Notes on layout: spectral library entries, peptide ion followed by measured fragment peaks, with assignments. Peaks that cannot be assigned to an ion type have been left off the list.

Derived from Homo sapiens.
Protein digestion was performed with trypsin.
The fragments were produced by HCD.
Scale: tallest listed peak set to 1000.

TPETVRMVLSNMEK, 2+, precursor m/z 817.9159
258.14=1000 <y2-H2O>
1488.72=942 <b13>
129.10=909 <y1-H2O>
914.48=897 <b8>
1027.56=886 <b9>
1228.64=877 <b11>
608.27=855 <y5>
147.11=816 <y1>
130.09=710 <y1-NH3>
809.41=663 <prec-NH3^2>
407.20=623 <y3>
721.36=543 <y6>
808.91=527 <prec-H2O^2>
276.16=481 <y2>
1359.69=463 <b12>
1114.60=437 <b10>
1331.68=437 <a12>
521.24=396 <y4>
605.81=376 <b11-H2O^2>
654.34=361 <y11^2>
767.39=346 <y13^2>
199.11=342 <b2>
999.57=324 <a9>
684.36=295 <b6>
1096.58=289 <b10-H2O>
310.14=283 <b3-H2O>
328.15=258 <b3>
261.09=252 <int. ME>
614.82=240 <b11^2>
1307.69=224 <y11>
Reliability: confident